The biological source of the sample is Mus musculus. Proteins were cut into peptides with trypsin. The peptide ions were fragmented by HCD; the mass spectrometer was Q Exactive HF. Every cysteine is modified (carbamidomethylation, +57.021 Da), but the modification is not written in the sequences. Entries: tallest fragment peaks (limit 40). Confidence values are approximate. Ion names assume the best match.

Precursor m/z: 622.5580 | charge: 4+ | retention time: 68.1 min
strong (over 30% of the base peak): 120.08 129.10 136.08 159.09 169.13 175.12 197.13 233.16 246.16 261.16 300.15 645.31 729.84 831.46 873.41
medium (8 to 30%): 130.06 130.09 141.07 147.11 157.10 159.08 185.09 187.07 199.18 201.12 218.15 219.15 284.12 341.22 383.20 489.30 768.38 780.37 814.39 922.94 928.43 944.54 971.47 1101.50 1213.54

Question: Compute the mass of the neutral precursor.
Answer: 2486.203 Da, calculated as (m/z − 1.00728) × 4.

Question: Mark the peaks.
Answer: 120.08 -> imm(F), 129.10 -> internal VG-CO, 136.08 -> imm(Y), 157.10 -> internal VG, 159.08 -> internal GE-CO, 159.09 -> imm(W), 169.13 -> internal PV-CO, 175.12 -> y1, 187.07 -> internal GE, 197.13 -> internal PV, 233.16 -> a2, 246.16 -> y2, 261.16 -> b2, 284.12 -> internal GEP, 645.31 -> y5, 729.84 -> y12^2, 780.37 -> y13^2, 873.41 -> y14^2, 922.94 -> y15^2, 928.43 -> y8, 971.47 -> y16^2

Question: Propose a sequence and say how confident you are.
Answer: LFVGEPVWTPYNRPADHFDAR (99%)

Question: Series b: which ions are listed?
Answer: b2.

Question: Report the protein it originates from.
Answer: Acireductone dioxygenase (Adi1, Q99JT9), residues 148 to 168.

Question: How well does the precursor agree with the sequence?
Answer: Computed m/z 622.5606, giving -4.1 ppm error.